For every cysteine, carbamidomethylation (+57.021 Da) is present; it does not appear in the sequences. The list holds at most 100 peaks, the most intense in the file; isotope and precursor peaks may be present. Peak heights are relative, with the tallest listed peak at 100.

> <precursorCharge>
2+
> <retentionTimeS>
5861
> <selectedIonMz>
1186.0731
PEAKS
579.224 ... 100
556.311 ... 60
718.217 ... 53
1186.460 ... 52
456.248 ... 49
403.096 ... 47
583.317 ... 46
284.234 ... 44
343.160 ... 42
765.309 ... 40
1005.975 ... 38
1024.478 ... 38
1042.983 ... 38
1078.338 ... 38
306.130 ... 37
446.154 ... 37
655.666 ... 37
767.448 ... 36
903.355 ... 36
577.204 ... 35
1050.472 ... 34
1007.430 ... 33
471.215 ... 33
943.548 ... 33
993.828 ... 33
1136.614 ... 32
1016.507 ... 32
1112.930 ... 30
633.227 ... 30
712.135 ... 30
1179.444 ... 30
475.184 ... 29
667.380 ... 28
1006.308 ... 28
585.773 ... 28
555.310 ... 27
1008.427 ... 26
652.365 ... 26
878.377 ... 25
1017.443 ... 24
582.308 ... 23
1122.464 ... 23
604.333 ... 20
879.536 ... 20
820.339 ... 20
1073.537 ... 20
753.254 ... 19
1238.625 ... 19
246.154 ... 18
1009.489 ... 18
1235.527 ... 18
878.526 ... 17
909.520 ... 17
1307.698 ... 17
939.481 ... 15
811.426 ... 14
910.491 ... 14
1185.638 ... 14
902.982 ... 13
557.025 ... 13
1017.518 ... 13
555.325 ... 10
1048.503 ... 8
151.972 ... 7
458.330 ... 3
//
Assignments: y_3 at 306.130 | y_6 at 579.224 | y_8 at 765.309 | y_10 at 1007.430 | y_12 at 1235.527 | b_3 at 343.160 | b_4 at 456.248 | b_5 at 555.310 | b_6 at 652.365 | b_8 at 878.526 | b_10 at 1136.614 | int. EVQN at 471.215 | int. PILEE at 582.308 | y_10 M+1 at 1008.427
Peptide: DNLIVPILEEEVQNSVSGESEA [0.90]
Modified residues: none
Calculated mass: 2370.1438 Da
Error: -5.1 ppm
Share of listed intensity explained: 27%
Bond coverage: 10 of 21
Observed mass: 2370.132 Da

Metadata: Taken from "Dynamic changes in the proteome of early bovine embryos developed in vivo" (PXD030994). The sample material stems from Bos taurus. The digest was prepared with trypsin. Instrument = timsTOF Pro.